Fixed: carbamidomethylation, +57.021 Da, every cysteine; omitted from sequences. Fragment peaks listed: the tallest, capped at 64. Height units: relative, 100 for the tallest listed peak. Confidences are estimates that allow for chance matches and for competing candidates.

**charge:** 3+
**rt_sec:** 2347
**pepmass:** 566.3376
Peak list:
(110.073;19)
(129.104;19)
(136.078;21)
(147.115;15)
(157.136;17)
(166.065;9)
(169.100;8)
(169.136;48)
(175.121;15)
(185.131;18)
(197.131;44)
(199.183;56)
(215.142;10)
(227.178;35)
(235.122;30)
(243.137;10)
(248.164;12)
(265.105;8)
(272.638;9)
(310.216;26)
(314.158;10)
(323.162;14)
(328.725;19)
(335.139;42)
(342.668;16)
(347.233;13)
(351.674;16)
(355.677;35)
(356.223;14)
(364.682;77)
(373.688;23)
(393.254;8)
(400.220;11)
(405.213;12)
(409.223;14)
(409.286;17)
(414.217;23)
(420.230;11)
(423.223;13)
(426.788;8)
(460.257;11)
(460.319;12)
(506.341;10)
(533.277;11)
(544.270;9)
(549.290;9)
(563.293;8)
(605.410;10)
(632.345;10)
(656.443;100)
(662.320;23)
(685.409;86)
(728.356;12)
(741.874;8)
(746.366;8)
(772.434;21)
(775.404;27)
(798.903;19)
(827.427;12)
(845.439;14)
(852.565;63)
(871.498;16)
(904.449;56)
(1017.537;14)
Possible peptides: {"PHTAHTTVPVPVIVTK": "99%"}
Calculated monoisotopic mass: 1695.9672 Da
Precursor error: +14.0 ppm
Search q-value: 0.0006
Precursor neutral mass: 1695.991 Da
Peptide ends: one end was not made by the enzyme
Residues whose order the peaks leave open: P1-H2, T3-H5, P9-V10, P11-V12
Identified fragments:
| m/z | ion |
|---|---|
| 110.073 | Imm-H |
| 129.104 | y1-H2O |
| 147.115 | y1 |
| 235.122 | b2 |
| 248.164 | y2 |
| 272.638 | b5 2+ |
| 310.216 | int PVI |
| 314.158 | b6-H2O 2+ |
| 323.162 | b6 2+ |
| 328.725 | y6 2+ |
| 347.233 | y3 |
| 364.682 | b7-H2O 2+ |
| 373.688 | b7 2+ |
| 393.254 | int VPVP |
| 409.286 | int VPVI |
| 414.217 | b8-H2O 2+ |
| 423.223 | b8 2+ |
| 426.788 | y8 2+ |
| 460.319 | y4 |
| 506.341 | int PVPVI |
| 544.270 | b5 |
| 605.410 | int PVPVIV |
| 656.443 | y6 |
| 728.356 | b7-H2O |
| 746.366 | b7 |
| 827.427 | b8-H2O |
| 845.439 | b8 |
| 852.565 | y8 |

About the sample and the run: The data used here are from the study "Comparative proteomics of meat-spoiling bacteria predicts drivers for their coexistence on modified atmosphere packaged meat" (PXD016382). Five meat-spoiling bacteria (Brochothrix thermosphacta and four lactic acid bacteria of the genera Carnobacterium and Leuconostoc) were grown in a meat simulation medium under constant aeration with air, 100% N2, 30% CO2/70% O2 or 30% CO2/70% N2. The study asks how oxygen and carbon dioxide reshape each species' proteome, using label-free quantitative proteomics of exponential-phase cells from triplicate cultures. The sample: material: bacterial cells; medium: meat simulation medium; time: exponential growth phase. Protease: trypsin. Mass spectrometer Q Exactive HF-X, fragmentation HCD.